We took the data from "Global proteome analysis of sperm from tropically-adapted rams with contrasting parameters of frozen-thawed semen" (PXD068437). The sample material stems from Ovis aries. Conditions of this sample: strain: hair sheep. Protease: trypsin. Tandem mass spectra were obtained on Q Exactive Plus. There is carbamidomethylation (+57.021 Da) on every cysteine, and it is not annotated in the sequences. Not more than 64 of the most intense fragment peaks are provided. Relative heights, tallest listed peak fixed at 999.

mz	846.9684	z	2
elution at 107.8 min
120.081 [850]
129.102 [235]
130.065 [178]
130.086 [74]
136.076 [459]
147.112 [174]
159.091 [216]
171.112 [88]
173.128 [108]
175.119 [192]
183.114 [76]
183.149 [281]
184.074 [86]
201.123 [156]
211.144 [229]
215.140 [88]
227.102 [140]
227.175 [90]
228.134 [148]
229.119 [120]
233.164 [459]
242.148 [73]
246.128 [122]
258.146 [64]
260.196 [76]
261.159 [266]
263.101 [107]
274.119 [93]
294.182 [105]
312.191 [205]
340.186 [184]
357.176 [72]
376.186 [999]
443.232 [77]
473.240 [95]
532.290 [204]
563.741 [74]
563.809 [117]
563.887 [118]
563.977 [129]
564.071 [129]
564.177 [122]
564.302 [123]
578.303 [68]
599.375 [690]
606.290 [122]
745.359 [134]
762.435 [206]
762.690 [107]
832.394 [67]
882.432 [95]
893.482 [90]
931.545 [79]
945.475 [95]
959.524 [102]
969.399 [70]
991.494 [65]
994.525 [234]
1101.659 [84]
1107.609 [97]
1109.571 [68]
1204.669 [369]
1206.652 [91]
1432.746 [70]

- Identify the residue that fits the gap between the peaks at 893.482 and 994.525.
  The separation is 101.043, consistent with threonine (T) at residue mass 101.048.

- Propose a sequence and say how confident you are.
  LFDLPITMYPELLK
Conf.: 0.99

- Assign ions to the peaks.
  y1+	147.112
y2+	260.196
y5+	599.375
y6+	762.435
y7+	893.482
y8+	994.525
y9+	1107.609
y10+	1204.669
b2+	261.159
b3+	376.186
y1-H2O+	129.102
y1-NH3+	130.086
a2+	233.164
int LP-CO	183.149
int DL-CO	201.123
int LP	211.144
int IT	215.140
int PE	227.102
int LL	227.175
int DL	229.119
int FD	263.101
int PIT-H2O	294.182
int PIT	312.191
int PEL	340.186
int PITM	443.232
int FDLP	473.240
int PITMY	606.290
imm F	120.081
imm Y	136.076